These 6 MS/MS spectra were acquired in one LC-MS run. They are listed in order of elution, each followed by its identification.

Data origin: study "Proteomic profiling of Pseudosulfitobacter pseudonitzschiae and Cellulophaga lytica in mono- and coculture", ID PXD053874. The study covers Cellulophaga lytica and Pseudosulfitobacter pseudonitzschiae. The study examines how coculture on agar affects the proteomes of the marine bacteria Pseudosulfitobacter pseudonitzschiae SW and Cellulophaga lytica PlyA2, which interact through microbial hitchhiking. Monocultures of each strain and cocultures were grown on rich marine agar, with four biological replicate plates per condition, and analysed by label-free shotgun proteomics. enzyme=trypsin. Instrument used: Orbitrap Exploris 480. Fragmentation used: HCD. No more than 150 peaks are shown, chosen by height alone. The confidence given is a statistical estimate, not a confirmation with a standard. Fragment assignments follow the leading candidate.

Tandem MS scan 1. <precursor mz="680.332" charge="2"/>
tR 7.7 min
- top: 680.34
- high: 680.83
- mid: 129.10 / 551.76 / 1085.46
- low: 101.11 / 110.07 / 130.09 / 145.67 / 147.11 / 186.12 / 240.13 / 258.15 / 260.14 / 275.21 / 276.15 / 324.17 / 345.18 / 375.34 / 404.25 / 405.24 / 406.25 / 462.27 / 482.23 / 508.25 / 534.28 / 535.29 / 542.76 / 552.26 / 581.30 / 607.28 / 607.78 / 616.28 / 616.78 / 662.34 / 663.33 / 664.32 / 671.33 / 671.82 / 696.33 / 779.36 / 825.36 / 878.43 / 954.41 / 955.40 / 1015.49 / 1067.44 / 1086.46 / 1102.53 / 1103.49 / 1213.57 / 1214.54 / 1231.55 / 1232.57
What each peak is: y1-H2O 129.10, b9 1085.46, y9++ 551.76, prec-NH3++ 671.82, prec-H2O++ 671.33, y10++ 616.28, y9 1102.53, y6 779.36, y1 147.11, y10 1231.55, b8 954.41, y7 878.43, b10++ 607.28, b5 581.30, y5 664.32, y2 275.21, y8 1015.49, b4 482.23, y3 406.25, b6 696.33, b10++ 13C 607.78, y10++ 13C 616.78, b9 13C 1086.46, y10-NH3 1214.54, y1-NH3 130.09, b2-H2O 240.13, y8++ 508.25, internal-MK 260.14, b3 345.18, b9-H2O 1067.44, b8 13C 955.40, a1 101.11, b7 825.36, internal-SHV 324.17, b2 258.15, y9-H2O++ 542.76, H immonium 110.07
Call: KESHVDEEMKK [secure, 99%]
Elemental formula: C56H94N16O21S

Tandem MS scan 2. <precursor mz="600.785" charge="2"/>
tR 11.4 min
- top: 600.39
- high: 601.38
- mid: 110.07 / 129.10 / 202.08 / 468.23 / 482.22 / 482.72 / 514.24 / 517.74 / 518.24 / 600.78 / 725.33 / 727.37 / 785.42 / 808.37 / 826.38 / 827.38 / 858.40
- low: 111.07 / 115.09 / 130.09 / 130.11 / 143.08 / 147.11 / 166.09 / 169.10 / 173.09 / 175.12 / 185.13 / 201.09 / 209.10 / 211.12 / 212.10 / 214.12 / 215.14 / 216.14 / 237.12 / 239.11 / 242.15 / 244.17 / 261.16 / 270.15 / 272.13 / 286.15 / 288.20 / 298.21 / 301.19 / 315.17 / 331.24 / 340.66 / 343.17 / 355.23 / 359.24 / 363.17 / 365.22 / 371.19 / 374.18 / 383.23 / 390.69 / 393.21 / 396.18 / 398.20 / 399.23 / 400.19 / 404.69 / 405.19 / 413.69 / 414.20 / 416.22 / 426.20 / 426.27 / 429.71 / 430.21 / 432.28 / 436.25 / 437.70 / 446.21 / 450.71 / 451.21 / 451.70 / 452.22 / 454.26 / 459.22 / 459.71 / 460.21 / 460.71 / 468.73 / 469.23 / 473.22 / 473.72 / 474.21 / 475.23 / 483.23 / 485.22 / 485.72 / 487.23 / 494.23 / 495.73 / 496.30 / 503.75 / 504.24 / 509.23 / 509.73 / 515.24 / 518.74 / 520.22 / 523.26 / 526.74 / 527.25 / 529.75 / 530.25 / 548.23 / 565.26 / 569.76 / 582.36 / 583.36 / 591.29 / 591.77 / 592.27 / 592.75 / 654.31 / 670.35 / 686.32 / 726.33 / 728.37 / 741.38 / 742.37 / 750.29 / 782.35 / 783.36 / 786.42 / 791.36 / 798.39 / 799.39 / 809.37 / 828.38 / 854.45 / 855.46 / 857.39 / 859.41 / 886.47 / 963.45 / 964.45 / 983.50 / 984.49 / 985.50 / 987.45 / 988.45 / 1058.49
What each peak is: prec++ 600.78, H immonium 110.07, y6 727.37, y7 858.40, y9++ 529.75, b2 143.08, y1 175.12, y8 987.45, y9 1058.49, prec-NH3++ 592.27, y7++ 429.71, prec-H2O++ 591.77, b3 214.12, a2 115.09, y7 13C 859.41, y2 288.20, y5 670.35, y6 13C 728.37, y9++ 13C 530.25, y8-H2O++ 485.22, H immonium 13C 111.07, y3 359.24, y7++ 13C 430.21, y8-H2O++ 13C 485.72, y8++ 494.23, y8 13C 988.45, y4 496.30
Call: AAAEMGC[+71.0371]HAIR [probable, 90%]

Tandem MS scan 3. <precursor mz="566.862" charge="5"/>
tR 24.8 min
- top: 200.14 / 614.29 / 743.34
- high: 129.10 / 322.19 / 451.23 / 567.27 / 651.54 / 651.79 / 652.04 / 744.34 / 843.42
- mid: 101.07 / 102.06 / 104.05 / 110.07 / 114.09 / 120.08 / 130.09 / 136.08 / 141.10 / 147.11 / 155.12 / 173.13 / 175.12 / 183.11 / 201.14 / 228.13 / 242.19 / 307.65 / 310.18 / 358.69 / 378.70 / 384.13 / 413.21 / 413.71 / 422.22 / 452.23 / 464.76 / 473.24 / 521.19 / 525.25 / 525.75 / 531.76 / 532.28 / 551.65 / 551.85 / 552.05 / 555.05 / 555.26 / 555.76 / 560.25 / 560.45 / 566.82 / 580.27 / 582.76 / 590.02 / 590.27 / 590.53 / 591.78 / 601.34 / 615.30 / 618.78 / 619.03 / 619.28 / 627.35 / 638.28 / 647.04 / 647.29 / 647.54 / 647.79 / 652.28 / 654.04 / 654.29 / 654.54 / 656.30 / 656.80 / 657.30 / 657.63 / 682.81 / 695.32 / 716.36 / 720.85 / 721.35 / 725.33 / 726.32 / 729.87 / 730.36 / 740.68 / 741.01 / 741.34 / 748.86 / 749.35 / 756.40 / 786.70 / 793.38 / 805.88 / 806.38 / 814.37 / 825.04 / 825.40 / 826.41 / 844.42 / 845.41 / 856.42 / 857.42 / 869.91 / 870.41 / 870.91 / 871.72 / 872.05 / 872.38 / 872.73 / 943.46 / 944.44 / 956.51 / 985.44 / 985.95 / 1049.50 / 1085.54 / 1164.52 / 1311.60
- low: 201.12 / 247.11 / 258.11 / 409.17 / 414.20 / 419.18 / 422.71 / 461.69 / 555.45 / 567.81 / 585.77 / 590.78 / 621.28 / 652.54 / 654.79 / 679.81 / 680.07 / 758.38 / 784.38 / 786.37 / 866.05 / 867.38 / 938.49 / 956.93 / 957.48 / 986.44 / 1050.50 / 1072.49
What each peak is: a2 200.14, y1-H2O 129.10, y10-H2O++ 647.29, Y immonium 136.08, E immonium 102.06, F immonium 120.08, y15++ 869.91, y13++ 805.88, y8++ 525.25, y5 716.36, b2 228.13, y19+++ 740.68, M immonium 104.05, y15++ 13C 870.41, y1 147.11, y3 473.24, y5++ 358.69, y8 1049.50, y10++ 656.30, y6 845.41, H immonium 110.07, y13++ 13C 806.38, y17++ 985.44, y10++ 13C 656.80, y2 310.18, y15++ 13C2 870.91, internal-MDHH 521.19, y19+++ 13C 741.01, y10-H2O++ 13C 647.79, y1-NH3 130.09, y17++ 13C 985.95, y9 1164.52, y12++ 13C 749.35, y10++ 13C2 657.30, y10 1311.60, y19+++ 13C2 741.34, y9++ 582.76, y16+++ 638.28, y12++ 748.86, y4 601.34, y15+++ 580.27, y20+++ 13C 786.70, y8++ 13C 525.75, a2 13C 201.14, internal-MDH 384.13, y8 13C 1050.50, y20+++ 786.37, y6-H2O++ 414.20, y16++ 956.93
Call: NIMDHHLGC[+71.0371]GANGKFDGFEDKYYK [probable, 90%]
Looks chimeric with: LKQEQESLEYEFR/3 at m/z 566.95, with y1 175.12, b2 242.19, y2 322.19, y3 451.23, y4 614.29, b5 627.35, y5 743.34, b7 843.42, y6 856.42, y7 943.46, y8 1072.49, b9 1085.54

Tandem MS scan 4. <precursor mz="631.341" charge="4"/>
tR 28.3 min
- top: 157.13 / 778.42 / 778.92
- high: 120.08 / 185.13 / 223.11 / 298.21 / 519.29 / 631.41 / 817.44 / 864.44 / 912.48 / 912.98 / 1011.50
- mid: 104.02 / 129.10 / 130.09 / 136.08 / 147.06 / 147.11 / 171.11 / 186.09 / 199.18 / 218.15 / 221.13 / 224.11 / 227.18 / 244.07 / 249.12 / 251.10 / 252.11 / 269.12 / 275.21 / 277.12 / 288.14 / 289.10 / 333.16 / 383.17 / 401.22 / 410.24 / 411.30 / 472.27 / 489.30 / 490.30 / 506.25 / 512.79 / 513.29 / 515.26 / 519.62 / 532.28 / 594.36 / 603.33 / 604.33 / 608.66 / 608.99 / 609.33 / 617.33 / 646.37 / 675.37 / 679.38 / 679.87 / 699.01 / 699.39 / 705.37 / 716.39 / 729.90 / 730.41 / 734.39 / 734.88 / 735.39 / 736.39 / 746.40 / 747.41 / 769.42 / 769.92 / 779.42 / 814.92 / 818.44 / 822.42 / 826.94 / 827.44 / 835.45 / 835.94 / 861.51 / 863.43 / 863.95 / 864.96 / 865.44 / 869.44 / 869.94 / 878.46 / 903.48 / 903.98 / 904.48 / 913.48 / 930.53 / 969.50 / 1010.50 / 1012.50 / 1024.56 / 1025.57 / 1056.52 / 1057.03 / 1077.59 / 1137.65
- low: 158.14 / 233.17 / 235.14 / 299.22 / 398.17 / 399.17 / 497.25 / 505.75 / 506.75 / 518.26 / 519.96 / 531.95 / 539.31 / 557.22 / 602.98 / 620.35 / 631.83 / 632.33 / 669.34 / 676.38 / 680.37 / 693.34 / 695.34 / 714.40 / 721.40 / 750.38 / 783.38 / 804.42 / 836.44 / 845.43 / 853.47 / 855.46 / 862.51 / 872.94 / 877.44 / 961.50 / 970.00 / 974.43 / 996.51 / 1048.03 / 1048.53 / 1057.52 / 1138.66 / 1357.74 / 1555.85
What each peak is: y13++ 778.42, y13++ 13C 778.92, a2 157.13, internal-YS-CO 223.11, b2 185.13, y16++ 912.48, y16++ 13C 912.98, b3 298.21, y13+++ 519.29, y13++ 13C2 779.42, y13+++ 13C 519.62, internal-NPG 269.12, y1-H2O 129.10, y11++ 679.38, internal-YS 251.10, internal-IL-CO 199.18, y12++ 729.90, y16++ 13C2 913.48, internal-C[+71.0371]N 289.10, Y immonium 136.08, internal-YS-CO 13C 224.11, y14++ 835.45, y8 1024.56, internal-LIC[+71.0371] 401.22, y1 147.11, y14++ 13C 835.94, b6 699.39, y13-H2O++ 769.42, y11++ 13C 679.87, y16-NH3++ 903.98, y16+++ 608.66, internal-LIC[+71.0371]N 515.26, y16+++ 13C 608.99, y7 861.51, internal-PTGYL 532.28, y15++ 863.95, y16-H2O++ 903.48, y8 13C 1025.57, internal-IC[+71.0371] 288.14, y2 275.21, y9 1137.65, y14-NH3++ 13C 827.44, y18++ 13C 1057.03, y17++ 969.50, b4 411.30, y8++ 13C 513.29, y18++ 1056.52, y1-NH3 130.09, y16+++ 13C2 609.33, y14-NH3++ 826.94, y16-NH3++ 13C 904.48, internal-YS 13C 252.11, y8++ 512.79, internal-IL 227.18, y13-H2O++ 13C 769.92, internal-NPGN 383.17, y5 646.37, y9 13C 1138.66, y7 13C 862.51, y18++ 13C2 1057.52, a2 13C 158.14, b3 13C 299.22, y11 1357.74, y13 1555.85, y18-NH3++ 1048.03, internal-PTGYLY 695.34, y11++ 13C2 680.37, y18-NH3++ 13C 1048.53, y14++ 13C2 836.44, y17++ 13C 970.00, b8 853.47
Call: AILIC[+71.0371]NPGNPTGYLYSKEEIKK [probable, 90%]

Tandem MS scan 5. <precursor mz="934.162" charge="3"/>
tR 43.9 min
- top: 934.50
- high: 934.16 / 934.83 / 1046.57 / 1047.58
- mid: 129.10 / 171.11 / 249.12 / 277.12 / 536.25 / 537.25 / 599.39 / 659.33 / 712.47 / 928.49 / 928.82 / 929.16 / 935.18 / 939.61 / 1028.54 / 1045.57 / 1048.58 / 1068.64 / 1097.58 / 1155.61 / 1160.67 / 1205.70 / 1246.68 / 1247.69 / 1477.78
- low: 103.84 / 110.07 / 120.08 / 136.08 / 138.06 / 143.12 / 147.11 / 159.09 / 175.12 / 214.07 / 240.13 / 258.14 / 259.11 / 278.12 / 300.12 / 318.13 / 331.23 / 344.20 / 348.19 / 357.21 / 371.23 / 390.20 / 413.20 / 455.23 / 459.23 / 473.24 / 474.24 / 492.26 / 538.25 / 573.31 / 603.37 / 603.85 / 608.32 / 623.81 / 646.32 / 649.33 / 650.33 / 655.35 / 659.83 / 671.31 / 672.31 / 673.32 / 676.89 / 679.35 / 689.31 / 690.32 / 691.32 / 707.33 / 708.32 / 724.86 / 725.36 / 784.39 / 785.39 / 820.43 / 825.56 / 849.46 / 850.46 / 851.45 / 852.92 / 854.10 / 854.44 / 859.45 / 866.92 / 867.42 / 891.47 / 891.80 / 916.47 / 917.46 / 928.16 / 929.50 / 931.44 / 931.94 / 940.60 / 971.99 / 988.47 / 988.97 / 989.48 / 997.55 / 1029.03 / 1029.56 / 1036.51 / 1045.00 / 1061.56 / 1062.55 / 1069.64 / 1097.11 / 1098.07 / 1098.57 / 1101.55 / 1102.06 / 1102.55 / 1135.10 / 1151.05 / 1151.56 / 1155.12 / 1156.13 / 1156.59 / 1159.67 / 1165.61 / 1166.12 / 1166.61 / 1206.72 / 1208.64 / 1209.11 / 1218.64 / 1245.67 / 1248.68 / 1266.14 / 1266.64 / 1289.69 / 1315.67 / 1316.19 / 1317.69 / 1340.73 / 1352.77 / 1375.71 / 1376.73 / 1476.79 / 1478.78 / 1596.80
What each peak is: prec+++ 13C 934.50, prec+++ 934.16, prec+++ 13C2 934.83, prec-NH3+++ 13C 928.82, prec-NH3+++ 928.49, y9 1068.64, y5 599.39, prec-NH3+++ 13C2 929.16, y10 1205.70, y8 939.61, b11++ 659.33, y6 712.47, F immonium 120.08, b11++ 13C 659.83, H immonium 110.07, b16++ 988.47, y9 13C 1069.64, b17++ 1045.00, prec-NH3+++ 13C3 929.50, b14++ 866.92, b18++ 1101.55, Y immonium 136.08, b15++ 13C 931.94, b6 679.35, b16++ 13C 988.97, b12++ 724.86, y14-H2O++ 850.46, b5 608.32, b11-H2O++ 650.33, b15++ 931.44, y17++ 1061.56, y11 1352.77, y1 175.12, y8 13C 940.60, y11++ 676.89, b12++ 13C 725.36, b10++ 623.81, y19++ 1165.61, prec-H2O+++ 928.16, b3 357.21, y14++ 859.45, y7 825.56
Call: KLDNHAQYLYAMFHENILPTLLR [secure, 99%]
Elemental formula: C129H198N34O34S
Looks chimeric with: EFITESLPVSLIGMNSK/2 at m/z 932.99, with y1 147.11, b2 277.12, y3 348.19, b3 390.20, y5 536.25, y6 649.33, b6 707.33, b8 917.46, y10 1045.57

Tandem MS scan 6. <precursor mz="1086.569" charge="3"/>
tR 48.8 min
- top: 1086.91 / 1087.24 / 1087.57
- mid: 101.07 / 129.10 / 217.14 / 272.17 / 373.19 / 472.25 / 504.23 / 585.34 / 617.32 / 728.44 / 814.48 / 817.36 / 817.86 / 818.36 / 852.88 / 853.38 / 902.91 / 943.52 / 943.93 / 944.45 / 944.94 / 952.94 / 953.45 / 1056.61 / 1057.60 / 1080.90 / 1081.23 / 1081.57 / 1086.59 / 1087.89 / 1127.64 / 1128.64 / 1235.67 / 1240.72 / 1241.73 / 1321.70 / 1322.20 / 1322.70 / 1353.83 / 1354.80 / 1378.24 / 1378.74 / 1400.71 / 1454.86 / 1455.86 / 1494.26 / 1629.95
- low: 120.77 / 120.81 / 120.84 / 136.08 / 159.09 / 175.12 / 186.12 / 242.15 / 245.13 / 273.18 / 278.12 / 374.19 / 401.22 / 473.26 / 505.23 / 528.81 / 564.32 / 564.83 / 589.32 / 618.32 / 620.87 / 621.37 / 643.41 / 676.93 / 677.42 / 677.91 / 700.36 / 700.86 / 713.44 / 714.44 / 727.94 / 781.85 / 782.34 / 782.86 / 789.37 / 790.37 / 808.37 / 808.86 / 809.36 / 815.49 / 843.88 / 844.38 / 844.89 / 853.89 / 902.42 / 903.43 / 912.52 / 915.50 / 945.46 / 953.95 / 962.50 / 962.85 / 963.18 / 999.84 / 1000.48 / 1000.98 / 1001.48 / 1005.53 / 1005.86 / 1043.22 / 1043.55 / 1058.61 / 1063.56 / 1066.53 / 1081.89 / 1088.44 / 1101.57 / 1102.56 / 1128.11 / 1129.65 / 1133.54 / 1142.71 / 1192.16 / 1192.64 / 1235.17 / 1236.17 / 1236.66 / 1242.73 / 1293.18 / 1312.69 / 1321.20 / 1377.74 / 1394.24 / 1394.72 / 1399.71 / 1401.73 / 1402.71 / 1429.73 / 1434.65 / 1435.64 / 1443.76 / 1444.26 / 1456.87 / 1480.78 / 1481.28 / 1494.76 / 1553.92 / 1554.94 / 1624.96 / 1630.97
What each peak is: y2 272.17, y10 1127.64, b3 373.19, y11 1240.72, y10 13C 1128.64, y9 1056.61, y8 943.52, y11 13C 1241.73, b15++ 13C 817.86, b15++ 817.36, y7 814.48, b16++ 13C 853.38, prec-NH3+++ 13C 1081.23, y13 13C 1455.86, b4 504.23, b18++ 13C 953.45, y13 1454.86, y26++ 13C 1378.24, b16++ 852.88, y5 585.34, prec-NH3+++ 13C2 1081.57, b18-H2O++ 943.93, prec-NH3+++ 1080.90, b5 617.32, y12 1353.83, y26++ 13C2 1378.74, Q immonium 101.07, a2 217.14, y4 472.25, b18++ 952.94, b17++ 13C 902.91, y13++ 13C 728.44, b15++ 13C2 818.36, y7 13C 815.49, b14++ 781.85, y6 713.44, y25++ 1321.20, b14++ 13C 782.34, y13 13C2 1456.87, y10 13C2 1129.65, b18++ 13C2 953.95, b19-H2O++ 13C 1000.98, b17++ 902.42, b19-H2O++ 1000.48, y3 401.22, internal-LQ 242.15, b15-NH3++ 808.86, b3 13C 374.19, b16-H2O++ 843.88, y2 13C 273.18, y11++ 620.87, a5 589.32, b7 789.37, y11 13C2 1242.73, y13++ 727.94, y26++ 1377.74, b2 245.13, b19-H2O++ 13C2 1001.48, b5 13C 618.32, y23++ 1235.17, y14 1553.92, y11++ 13C 621.37, b15-H2O++ 808.37, y4 13C 473.26, y1 175.12, b4 13C 505.23, b13 1434.65, y10++ 564.32, y15 1624.96, y25-NH3++ 1312.69, b10 1133.54, y6 13C 714.44, y27+++ 962.50, y9++ 528.81, y17++ 912.52, b7 13C 790.37
Call: MLQMLGDSKEDADQAAVTILALETKLAEPR [secure, 99%]
Elemental formula: C139H237N37O48S2